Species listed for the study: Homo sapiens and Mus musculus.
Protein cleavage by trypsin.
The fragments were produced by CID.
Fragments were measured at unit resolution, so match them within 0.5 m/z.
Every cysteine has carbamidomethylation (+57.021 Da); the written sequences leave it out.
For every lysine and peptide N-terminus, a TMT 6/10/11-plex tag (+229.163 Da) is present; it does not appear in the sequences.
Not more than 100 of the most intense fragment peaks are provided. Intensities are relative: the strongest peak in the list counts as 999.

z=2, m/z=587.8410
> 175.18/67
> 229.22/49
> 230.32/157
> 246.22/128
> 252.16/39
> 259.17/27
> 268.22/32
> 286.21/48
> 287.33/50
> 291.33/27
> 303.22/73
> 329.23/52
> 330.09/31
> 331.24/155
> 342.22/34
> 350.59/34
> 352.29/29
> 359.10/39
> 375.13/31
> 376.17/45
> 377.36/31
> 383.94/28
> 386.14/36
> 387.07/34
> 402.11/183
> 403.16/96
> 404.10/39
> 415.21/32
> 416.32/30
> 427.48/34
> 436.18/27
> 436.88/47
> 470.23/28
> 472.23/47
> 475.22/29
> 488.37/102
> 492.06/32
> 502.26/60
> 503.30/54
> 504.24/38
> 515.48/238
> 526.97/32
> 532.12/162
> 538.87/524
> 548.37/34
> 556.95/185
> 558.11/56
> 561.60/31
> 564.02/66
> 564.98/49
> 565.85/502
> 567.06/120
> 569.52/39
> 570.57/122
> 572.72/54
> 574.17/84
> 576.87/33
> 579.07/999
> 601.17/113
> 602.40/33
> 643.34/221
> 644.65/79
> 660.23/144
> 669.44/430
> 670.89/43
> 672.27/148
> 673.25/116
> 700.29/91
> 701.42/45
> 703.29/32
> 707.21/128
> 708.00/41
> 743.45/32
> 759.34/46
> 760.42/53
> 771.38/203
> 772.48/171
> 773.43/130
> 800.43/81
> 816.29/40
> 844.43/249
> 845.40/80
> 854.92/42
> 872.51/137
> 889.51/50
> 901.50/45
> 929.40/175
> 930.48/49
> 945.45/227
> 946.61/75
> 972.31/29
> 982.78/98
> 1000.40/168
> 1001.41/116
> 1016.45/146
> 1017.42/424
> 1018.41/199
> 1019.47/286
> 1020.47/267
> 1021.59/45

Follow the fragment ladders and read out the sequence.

The precursor m/z of 587.8410 at charge 2+ translates to a neutral mass of 1173.667 Da.

y ladder, starting at 19.018 for water plus a proton, read from the C-terminus:
y1 175.18: +156.16 = R
y 475.22: +300.04 = perhaps H + Y, or N + W (order unknown)
y 532.12: +56.90 = G
y 660.23: +128.11 = Q
y 844.43: +184.20 = perhaps A + L/I, or P + S (order unknown)
Between the last y ion and the whole peptide (MH+): 330.24 = T with the terminal +229.16

b ladder, starting at 1.007 for a proton, read from the N-terminus:
b1 331.24: +330.23 = T with the terminal +229.16
b2 402.11: +70.87 = A
b3 515.48: +113.37 = L/I
b4 643.34: +127.86 = Q
b5 700.29: +56.95 = G
b6 771.38: +71.09 = A
b7 872.51: +101.13 = T
b8 1000.40: +127.89 = Q
Subtract the last b ion from the whole peptide (MH+, less water): 156.26 = R

Match = TALQGATQR, mass (calc.) = 1173.667 Da. The mass differences alone cannot distinguish L from I.

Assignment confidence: 99%
Ions assigned: 579.07: precursor-H2O++; 844.43: y8; 515.48: b3; 643.34: b4; 771.38: b6; 402.11: b2; 1000.40: b8; 532.12: y5; 331.24: b1; 660.23: y6; 872.51: b7; 1001.41: b8 13C; 700.29: b5; 845.40: y8 13C; 175.18: y1; 701.42: b5 13C; 386.14: y3-H2O; 475.22: y4